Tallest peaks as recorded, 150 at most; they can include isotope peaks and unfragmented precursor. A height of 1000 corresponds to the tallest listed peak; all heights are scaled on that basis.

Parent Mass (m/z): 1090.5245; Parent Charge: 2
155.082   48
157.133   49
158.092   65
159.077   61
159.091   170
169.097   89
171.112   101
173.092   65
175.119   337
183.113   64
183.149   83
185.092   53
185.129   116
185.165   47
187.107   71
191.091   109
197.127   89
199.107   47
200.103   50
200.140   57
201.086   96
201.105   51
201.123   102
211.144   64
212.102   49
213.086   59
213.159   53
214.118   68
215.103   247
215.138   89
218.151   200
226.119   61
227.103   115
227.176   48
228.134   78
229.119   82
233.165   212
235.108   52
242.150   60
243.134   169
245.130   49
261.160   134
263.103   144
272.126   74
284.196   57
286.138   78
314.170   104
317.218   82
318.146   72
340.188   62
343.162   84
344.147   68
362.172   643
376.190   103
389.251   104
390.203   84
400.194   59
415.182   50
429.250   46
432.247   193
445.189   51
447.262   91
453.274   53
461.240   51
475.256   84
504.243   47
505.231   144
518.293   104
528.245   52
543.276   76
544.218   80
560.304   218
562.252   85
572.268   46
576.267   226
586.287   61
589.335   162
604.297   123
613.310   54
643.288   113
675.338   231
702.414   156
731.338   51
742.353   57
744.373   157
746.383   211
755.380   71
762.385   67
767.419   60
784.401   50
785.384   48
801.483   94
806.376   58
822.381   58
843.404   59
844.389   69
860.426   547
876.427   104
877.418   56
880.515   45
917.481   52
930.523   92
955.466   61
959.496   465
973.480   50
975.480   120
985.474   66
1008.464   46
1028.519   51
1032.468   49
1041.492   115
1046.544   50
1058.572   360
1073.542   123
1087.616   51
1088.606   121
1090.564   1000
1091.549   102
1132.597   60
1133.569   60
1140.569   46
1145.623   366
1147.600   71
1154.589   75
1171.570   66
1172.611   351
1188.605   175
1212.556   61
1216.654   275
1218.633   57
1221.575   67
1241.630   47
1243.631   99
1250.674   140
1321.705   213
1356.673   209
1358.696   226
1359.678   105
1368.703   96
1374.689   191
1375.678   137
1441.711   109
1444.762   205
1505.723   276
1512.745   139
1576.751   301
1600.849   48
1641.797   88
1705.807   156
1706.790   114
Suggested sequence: VDFIEAM(ox)WNVVNWQDVAK
Reliability: 0.98
Modifications: oxidation on M7 | Elemental formula: C100H146N24O29S | Intensity explained: 44% | Cleavages seen: 15 of 17 | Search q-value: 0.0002 | Protein's organism: Streptomyces rimosus
Matched peaks:
m/z 218.151: y2 +AK
m/z 317.218: y3 +V
m/z 432.247: y4 +D
m/z 560.304: y5 +Q
m/z 746.383: y6 +W
m/z 860.426: y7 +N
m/z 959.496: y8 +V
m/z 1058.572: y9 +V
m/z 1172.611: y10 +N
m/z 1358.696: y11 +W
m/z 1505.723: y12 +M(ox)
m/z 1576.751: y13 +A
m/z 1705.807: y14 +E
m/z 215.103: b2 +VD
m/z 362.172: b3 +F
m/z 475.256: b4 +I
m/z 604.297: b5 +E
m/z 675.338: b6 +A
m/z 822.381: b7 +M(ox)
m/z 1008.464: b8 +W
m/z 1221.575: b10 +NV
m/z 200.140: y2-H2O
m/z 201.123: y2-NH3
m/z 543.276: y5-NH3
m/z 843.404: y7-NH3
m/z 1154.589: y10-H2O
m/z 1641.797: y14-CH4SO
m/z 586.287: b5-H2O
m/z 187.107: a2
m/z 447.262: a4
m/z 171.112: int(VA)
m/z 173.092: int(EA-CO)
m/z 201.086: int(EA)
m/z 214.118: int(NV)
m/z 215.138: int(IE-CO)
m/z 233.165: int(FI-CO)
m/z 235.108: int(DF-CO)
m/z 243.134: int(IE)
m/z 261.160: int(FI)
m/z 263.103: int(DF)
m/z 286.138: int(DVA)
m/z 314.170: int(IEA)
m/z 343.162: int(QDV)
m/z 376.190: int(DFI)
m/z 390.203: int(FIE)
m/z 461.240: int(FIEA)
m/z 505.231: int(DFIE)
m/z 544.218: int(NWQD)
m/z 159.091: imm. W

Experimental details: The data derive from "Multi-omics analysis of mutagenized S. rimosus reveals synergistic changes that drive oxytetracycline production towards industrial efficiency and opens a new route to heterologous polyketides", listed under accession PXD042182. Organism of origin: Streptomyces rimosus subsp. rimosus. Recorded for this sample: material: cells. The peptides come from proteins digested with trypsin. Acquired on Q Exactive HF. Multiply charged fragments may be listed at their singly charged m/z, since the data were charge-deconvoluted.